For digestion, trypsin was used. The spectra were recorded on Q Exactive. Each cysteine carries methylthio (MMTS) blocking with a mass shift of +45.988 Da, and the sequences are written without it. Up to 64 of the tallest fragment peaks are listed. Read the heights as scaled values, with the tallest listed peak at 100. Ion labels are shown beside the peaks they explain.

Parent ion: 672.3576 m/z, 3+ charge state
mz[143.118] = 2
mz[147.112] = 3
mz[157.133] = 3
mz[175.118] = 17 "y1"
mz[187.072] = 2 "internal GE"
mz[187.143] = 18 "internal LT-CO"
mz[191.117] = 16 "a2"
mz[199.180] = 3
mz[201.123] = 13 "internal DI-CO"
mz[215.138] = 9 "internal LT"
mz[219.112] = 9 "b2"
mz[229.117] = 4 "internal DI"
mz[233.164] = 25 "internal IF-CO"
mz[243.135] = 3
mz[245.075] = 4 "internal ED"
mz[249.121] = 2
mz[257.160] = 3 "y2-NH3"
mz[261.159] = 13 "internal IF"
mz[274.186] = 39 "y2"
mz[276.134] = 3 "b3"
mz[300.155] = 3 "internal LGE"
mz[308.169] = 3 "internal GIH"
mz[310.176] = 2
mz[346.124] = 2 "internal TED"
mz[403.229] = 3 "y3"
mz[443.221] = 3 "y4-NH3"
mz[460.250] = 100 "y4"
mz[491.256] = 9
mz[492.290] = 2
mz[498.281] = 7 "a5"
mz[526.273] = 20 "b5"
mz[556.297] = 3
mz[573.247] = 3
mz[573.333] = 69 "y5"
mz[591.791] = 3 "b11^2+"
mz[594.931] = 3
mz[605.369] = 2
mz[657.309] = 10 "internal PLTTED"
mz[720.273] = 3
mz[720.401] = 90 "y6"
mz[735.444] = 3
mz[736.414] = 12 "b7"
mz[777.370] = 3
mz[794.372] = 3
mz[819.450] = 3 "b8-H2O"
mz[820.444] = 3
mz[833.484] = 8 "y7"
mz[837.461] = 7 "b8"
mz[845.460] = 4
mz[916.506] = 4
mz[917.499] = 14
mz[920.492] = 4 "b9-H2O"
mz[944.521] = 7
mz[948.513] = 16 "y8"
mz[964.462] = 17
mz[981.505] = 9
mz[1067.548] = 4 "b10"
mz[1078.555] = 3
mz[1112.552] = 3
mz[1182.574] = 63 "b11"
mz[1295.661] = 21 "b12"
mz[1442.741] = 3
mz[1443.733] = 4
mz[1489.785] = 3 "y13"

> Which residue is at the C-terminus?
Arginine, written R.

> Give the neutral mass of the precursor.
Taking the proton mass 1.00728 off the m/z and then multiplying by 3 gives 2014.051 Da.

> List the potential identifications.
AFGIHPLTTEDIFLGEVR
How sure: 0.99
Alternatives: none found

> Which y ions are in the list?
y1, y2, y3, y4, y5, y6, y7, y8 and y13.